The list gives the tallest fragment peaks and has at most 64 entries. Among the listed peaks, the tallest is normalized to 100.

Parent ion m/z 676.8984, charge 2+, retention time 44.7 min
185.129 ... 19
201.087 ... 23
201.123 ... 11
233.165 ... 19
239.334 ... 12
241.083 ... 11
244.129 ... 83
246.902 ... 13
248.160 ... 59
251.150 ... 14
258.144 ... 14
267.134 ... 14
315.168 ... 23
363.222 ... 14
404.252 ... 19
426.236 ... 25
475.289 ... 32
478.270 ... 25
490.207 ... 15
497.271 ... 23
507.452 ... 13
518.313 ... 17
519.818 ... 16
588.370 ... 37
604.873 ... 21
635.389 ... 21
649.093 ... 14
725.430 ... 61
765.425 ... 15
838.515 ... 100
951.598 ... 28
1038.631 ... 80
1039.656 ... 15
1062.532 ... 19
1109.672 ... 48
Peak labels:
  248.160 y2 +TK
  404.252 y4 +GV
  475.289 y5 +A
  588.370 y6 +L
  725.430 y7 +H
  363.222 y7 2+
  838.515 y8 +I
  951.598 y9 +I
  1038.631 y10 +S
  519.818 y10 2+
  1109.672 y11 +A
  604.873 y12 2+ +V
  244.129 b3 +SGV
  315.168 b4 +A
  765.425 b8
  497.271 b6-H2O
  185.129 int LA
  201.123 int SI
  251.150 int IH
  258.144 int VAS
Likeliest peptide: SGVASIIHLAGVTK (99%)
Elemental formula: C60H105N17O18; Calculated monoisotopic mass: 1351.7823 Da; Precursor error: -0.1 ppm; Matched intensity: 74%; Backbone bonds with an ion: 10 of 13; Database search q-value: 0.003; Protein match: NAD-dependent epimerase/dehydratase family protein/3-beta hydroxysteroid dehydrogenase/isomerase family protein (CT1949, Q8KB45); Order not shown by the fragments: S1-G2, G11-V12, T13-K14

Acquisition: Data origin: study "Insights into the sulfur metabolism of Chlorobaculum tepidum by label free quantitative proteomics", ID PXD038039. Taxon: Chlorobaculum tepidum TLS. Proteolysis was carried out with trypsin. Fragmentation type: HCD.